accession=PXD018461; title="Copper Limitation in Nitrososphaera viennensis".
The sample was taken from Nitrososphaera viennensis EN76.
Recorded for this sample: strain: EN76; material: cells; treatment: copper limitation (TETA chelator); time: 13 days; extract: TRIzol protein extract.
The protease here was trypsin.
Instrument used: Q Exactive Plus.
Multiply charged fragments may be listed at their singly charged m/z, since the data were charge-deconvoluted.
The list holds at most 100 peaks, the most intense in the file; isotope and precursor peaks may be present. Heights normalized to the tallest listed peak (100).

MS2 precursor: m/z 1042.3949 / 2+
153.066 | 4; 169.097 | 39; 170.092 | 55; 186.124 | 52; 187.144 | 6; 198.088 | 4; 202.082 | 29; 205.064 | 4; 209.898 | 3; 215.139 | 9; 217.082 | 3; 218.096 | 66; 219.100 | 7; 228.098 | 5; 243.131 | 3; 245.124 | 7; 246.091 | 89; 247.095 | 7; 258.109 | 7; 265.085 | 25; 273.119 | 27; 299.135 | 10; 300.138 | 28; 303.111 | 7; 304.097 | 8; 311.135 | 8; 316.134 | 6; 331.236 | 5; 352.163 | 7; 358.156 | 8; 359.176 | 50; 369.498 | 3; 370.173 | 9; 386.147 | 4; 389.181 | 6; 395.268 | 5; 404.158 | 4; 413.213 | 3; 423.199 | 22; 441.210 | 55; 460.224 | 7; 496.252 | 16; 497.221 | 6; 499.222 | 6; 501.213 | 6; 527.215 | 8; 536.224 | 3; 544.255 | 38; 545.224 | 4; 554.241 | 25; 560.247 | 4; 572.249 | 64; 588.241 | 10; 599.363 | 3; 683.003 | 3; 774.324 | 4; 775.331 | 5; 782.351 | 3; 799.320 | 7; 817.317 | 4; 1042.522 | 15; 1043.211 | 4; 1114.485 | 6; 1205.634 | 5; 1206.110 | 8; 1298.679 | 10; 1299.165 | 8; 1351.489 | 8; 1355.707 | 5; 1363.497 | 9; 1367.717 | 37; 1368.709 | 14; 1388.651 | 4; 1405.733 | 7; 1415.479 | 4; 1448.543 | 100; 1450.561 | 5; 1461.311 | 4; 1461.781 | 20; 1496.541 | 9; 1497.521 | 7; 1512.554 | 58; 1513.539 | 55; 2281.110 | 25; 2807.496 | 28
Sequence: SGGAPAMPPGGGM[Oxidation]GGGMGGMGMDM, probability 0.30; alternatively SGGAPAMPPGGGMGGGM[Oxidation]GGMGMDM, probability 0.20; alternatively SGGAPAMPPGGGMGGGMGGM[Oxidation]GMDM, probability 0.20; alternatively SGGAPAMPPGGGMGGGMGGMGM[Oxidation]DM, probability 0.15
Localization is not certain.
Protein's organism: Nitrososphaera viennensis
Peak identities, taking the likeliest candidate:
202.082	b3
245.124	a4
246.091	int. GGM
247.095	int. GGM 13C
265.085	y2
273.119	b4
300.138	int. PAM
303.111	int. GGGM
304.097	int. GMD
352.163	b5-H2O
370.173	b5
413.213	a6
423.199	b6-H2O
441.210	b6
544.255	a7
554.241	b7-H2O
572.249	b7
1351.489	y16-CH4SO
1415.479	y16
1448.543	y17-CH4SO
1512.554	y17